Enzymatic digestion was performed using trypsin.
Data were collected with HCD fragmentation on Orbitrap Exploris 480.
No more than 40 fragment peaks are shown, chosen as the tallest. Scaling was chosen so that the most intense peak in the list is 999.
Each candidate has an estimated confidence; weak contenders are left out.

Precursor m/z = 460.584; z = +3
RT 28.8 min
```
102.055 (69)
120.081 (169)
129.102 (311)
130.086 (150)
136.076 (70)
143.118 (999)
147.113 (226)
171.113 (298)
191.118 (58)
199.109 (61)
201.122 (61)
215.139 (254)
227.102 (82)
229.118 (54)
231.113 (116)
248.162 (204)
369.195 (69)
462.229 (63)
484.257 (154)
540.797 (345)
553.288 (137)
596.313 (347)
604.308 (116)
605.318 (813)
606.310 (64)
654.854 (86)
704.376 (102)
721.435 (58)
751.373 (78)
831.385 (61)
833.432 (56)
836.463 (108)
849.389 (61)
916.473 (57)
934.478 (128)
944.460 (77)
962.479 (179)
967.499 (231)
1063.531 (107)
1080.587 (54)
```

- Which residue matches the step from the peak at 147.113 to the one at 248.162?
  The peaks are 101.049 apart, matching threonine (T) with residue mass 101.048.

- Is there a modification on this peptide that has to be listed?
  No, there is none to report.

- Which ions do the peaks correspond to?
  - 147.113: y1 +K
- 248.162: y2 +T
- 721.435: y6
- 836.463: y7 +D
- 967.499: y8 +M
- 484.257: y8²⁺
- 1080.587: y9 +L
- 540.797: y9²⁺
- 605.318: y10²⁺ +E
- 654.854: y11²⁺ +V
- 171.113: b2 +AV
- 962.479: b8
- 129.102: y1-H2O
- 130.086: y1-NH3
- 201.122: y4-NH3²⁺
- 596.313: y10-H2O²⁺
- 944.460: b8-H2O
- 143.118: a2
- 934.478: a8
- 215.139: int IT
- 229.118: int VE
- 102.055: imm(E)
- 120.081: imm(F)

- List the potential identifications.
  AVELMDRFGITK
Confidence: very strong

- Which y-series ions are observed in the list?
  y1, y2, y6, y7, y8, y9, y10 and y11.

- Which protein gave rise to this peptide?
  ABC transporter related (Amuc_0679, B2UPY1), residues 124 to 135.

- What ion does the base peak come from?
  m/z 143.118 represents a2, namely the first 2 residues (AV), charge 1+, minus CO.